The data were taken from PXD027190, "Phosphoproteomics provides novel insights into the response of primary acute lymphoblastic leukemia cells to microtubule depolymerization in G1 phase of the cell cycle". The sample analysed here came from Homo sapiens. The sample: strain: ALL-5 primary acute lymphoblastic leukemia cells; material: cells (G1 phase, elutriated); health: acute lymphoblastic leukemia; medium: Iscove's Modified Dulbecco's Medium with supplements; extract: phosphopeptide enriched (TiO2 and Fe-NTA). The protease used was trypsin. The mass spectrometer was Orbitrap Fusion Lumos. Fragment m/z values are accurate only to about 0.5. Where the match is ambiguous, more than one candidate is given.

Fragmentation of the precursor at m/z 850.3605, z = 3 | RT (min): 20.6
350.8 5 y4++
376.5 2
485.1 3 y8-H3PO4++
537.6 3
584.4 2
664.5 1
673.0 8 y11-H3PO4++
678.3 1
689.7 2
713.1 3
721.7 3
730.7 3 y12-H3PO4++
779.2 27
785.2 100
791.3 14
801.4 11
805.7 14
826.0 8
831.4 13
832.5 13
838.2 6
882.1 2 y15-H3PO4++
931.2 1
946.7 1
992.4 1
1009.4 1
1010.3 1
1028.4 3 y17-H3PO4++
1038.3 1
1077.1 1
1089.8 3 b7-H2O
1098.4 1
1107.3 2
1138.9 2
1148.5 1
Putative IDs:
#1 [TMT6plex]-S[Phospho]YESSEDC[Carbamidomethyl]SEAAGS[Phospho]PARK[TMT6plex] (fair, 65%)
#2 [TMT6plex]-SY[Phospho]ESSEDC[Carbamidomethyl]SEAAGS[Phospho]PARK[TMT6plex] (speculative, 15%)
#3 [TMT6plex]-SYES[Phospho]SEDC[Carbamidomethyl]SEAAGS[Phospho]PARK[TMT6plex] (speculative, 10%)
Source protein: RNA demethylase ALKBH5 (ALKBH5, Q6P6C2) | Protein positions: 371-388 | Species: Homo sapiens